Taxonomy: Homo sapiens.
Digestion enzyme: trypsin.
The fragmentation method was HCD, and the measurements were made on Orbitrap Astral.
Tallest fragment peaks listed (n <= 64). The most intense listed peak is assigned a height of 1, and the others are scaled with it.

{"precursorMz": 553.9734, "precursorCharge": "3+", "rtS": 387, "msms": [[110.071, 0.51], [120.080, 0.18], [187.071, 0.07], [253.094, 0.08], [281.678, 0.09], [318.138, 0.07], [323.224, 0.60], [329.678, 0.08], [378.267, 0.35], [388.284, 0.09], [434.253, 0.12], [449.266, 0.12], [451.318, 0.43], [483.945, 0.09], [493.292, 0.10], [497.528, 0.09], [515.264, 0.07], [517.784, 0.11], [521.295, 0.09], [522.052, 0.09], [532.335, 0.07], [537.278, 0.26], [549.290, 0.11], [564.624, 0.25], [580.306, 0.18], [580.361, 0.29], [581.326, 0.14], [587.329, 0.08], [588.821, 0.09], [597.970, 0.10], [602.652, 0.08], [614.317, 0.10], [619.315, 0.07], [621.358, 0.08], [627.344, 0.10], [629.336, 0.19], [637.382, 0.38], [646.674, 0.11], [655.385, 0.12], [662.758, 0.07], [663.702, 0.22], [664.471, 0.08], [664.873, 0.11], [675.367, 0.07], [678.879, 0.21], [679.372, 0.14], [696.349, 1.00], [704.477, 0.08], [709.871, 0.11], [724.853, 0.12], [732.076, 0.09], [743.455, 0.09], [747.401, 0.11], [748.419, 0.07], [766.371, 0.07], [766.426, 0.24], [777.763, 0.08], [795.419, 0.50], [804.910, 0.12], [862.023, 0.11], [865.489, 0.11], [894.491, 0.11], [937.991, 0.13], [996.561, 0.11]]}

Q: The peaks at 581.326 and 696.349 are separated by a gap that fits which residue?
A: Delta = 115.023; match: aspartate (D) (residue mass 115.027).

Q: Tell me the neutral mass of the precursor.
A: By the relation M = (m/z − 1.00728) × 3, M is 1658.898 Da.

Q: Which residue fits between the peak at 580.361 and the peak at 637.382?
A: A gap of 57.021 fits glycine (G), residue mass 57.021.

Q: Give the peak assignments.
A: imm. F = 120.080, y2-H2O++ = 281.678, b1 = 434.253, y1 = 451.318, y2 = 580.361, b2 = 581.326, y3 = 637.382, b3 = 696.349, y4-H2O = 748.419, y4 = 766.426, b4 = 795.419, y5 = 865.489, b5 = 894.491

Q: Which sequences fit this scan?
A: [+304.2071]-EFDVVEGEK[+304.2071] (firm, 99%)